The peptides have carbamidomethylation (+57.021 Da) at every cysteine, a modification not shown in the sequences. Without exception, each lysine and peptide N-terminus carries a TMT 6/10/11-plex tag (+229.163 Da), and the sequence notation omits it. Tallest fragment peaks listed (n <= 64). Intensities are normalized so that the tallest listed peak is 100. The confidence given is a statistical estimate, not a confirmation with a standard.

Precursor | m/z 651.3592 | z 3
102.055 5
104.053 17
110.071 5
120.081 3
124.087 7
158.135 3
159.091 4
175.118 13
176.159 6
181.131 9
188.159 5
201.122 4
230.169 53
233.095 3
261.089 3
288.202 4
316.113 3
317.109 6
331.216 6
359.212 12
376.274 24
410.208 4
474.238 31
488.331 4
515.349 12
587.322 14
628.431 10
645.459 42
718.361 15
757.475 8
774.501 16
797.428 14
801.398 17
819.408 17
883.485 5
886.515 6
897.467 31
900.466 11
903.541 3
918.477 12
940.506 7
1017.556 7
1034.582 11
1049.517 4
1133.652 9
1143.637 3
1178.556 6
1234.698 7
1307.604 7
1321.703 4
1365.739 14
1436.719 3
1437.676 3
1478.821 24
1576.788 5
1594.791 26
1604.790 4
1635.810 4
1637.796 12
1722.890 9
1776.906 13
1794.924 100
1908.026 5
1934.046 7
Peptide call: EDIMTVMEEIRK [confident, 99%]
PTMs: only the fixed ones
Molecular formula: C78[13C]8H148N18[15N]2O26S2
Theoretical neutral mass: 1951.0524 Da
Error: +1.7 ppm
Explained intensity: 59%
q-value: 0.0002
Precursor neutral mass: 1951.056 Da
Ions assigned: cleaved tag (230.169), y3 (645.459), b2 (474.238), y1 (376.274), y10 (1478.821), b5-18 (801.398), imm(M) (104.053), b5 (819.408), y4 (774.501), b4 (718.361), b3 (587.322), y9 (1365.739), y11^2 (797.428), y2-17 (515.349), b6 (918.477), b1 (359.212), y6 (1034.582), b6-18 (900.466), y3-17 (628.431), y7 (1133.652), y4-17 (757.475), b9 (1307.604), y8 (1234.698), y6-17 (1017.556), a1 (331.216), y5-17 (886.515), b8 (1178.556), imm(E) (102.055), b11 (1576.788), b7 (1049.517), int TV (201.122), y5 (903.541), int ME (261.089), int MT (233.095)

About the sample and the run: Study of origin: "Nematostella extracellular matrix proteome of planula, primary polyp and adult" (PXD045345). The sample material stems from Nematostella vectensis. The peptides come from proteins digested with trypsin. Spectra were acquired on Q Exactive.